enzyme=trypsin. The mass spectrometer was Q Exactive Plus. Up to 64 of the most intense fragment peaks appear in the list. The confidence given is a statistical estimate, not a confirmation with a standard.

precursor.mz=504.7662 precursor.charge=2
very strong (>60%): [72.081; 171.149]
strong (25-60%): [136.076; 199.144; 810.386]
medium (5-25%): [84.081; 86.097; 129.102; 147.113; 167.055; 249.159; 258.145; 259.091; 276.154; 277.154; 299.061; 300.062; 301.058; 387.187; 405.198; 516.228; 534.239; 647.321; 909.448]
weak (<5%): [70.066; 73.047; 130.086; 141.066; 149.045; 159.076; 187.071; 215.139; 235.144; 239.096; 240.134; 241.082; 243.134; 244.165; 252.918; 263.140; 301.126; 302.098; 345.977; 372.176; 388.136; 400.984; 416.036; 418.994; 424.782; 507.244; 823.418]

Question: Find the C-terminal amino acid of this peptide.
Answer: The residue is lysine (K).

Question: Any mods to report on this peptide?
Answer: No, nothing to report.

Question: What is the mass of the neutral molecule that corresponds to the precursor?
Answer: 1007.518 Da. Working: subtract the proton mass 1.00728 from the m/z, then multiply by 2.

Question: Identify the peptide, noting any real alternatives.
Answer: VVYLEEEK
Posterior probability: 0.99

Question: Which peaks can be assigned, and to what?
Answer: 72.081 immonium V, 84.081 immonium K-NH3, 86.097 immonium L/I, 129.102 y1-H2O, 130.086 y1-NH3, 136.076 immonium Y, 147.113 y1, 171.149 a2, 199.144 b2, 215.139 int. LE-CO, 235.144 int. VY-CO, 241.082 int. EE-H2O, 243.134 int. LE, 249.159 int. YL-CO, 258.145 y2-H2O, 259.091 int. EE, 263.140 int. VY, 276.154 y2, 277.154 int. YL, 372.176 int. LEE, 387.187 y3-H2O, 388.136 int. EEE, 405.198 y3, 516.228 y4-H2O, 534.239 y4, 647.321 y5, 810.386 y6, 909.448 y7

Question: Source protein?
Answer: Heat shock 70 kDa protein 4 (hspa4.L, A0A1L8GXI4), residues 103 to 110 (not unique: other genes encoding it, 4).

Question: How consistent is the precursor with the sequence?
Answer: With a calculated m/z of 504.7660, the error comes to +0.3 ppm.